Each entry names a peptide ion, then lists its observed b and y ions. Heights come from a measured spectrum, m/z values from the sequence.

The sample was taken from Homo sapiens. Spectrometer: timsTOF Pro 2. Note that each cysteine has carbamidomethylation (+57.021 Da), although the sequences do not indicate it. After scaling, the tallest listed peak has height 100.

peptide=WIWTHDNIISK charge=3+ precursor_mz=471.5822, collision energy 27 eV
{234.1448, 63} [y2], {347.2289, 70} [y3], {413.7245, 84} [y7²⁺]
{464.2484, 41} [y8²⁺], {557.2880, 80} [y9²⁺], {613.8300, 100} [y10²⁺]
{689.3828, 80} [y6], {724.3566, 57} [b5], {826.4418, 56} [y7]
{927.4894, 42} [y8], {953.4265, 45} [b7]

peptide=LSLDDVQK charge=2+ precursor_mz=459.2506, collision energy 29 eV
{314.2074, 100} [b3], {374.2398, 66} [y3], {489.2668, 77} [y4]
{604.2937, 82} [y5], {643.3297, 57} [b6], {717.3777, 78} [y6]
{771.3883, 45} [b7], {804.4098, 75} [y7]

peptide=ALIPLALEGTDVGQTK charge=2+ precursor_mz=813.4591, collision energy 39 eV
{248.1605, 22} [y2], {298.2125, 18} [b3], {395.2653, 38} [b4]
{433.2405, 21} [y4], {508.3493, 24} [b5], {532.3090, 25} [y5]
{579.3865, 35} [b6], {647.3359, 31} [y6], {692.4705, 34} [b7]
{748.3835, 8} [y7], {805.4050, 100} [y8], {821.5131, 14} [b8]
{878.5346, 12} [b9], {934.4476, 26} [y9], {1047.5317, 19} [y10]
{1094.6093, 14} [b11], {1118.5688, 28} [y11], {1193.6776, 15} [b12]
{1231.6528, 6} [y12], {1328.7056, 15} [y13]

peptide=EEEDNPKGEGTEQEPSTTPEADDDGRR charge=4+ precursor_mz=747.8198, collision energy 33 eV
{388.1350, 68} [b3], {388.2415, 11} [y3], {503.1620, 79} [b4]
{566.2549, 42} [y10²⁺], {617.2049, 39} [b5], {658.2679, 100} [b12²⁺]
{660.2947, 34} [y12²⁺], {708.8211, 74} [y13²⁺], {773.3424, 73} [y14²⁺]
{835.3448, 72} [b15²⁺], {837.3717, 54} [y15²⁺], {901.8930, 86} [y16²⁺]
{1030.4548, 23} [y9], {1085.4382, 39} [b10], {1315.5284, 26} [b12]
{1407.5764, 32} [b26²⁺]

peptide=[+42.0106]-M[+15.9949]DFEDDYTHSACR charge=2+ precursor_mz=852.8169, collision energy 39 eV
{305.0802, 62} [b2], {335.1496, 59} [y2], {406.1867, 45} [y3]
{452.1486, 50} [b3], {493.2188, 100} [y4], {581.1912, 58} [b4]
{630.2776, 71} [y5], {696.2181, 36} [b5], {731.3253, 74} [y6]
{811.2451, 37} [b6], {894.3887, 61} [y7], {1009.4156, 22} [y8]
{1124.4425, 38} [y9], {1253.4851, 43} [y10], {1299.4470, 53} [b10]
{1370.4841, 21} [b11]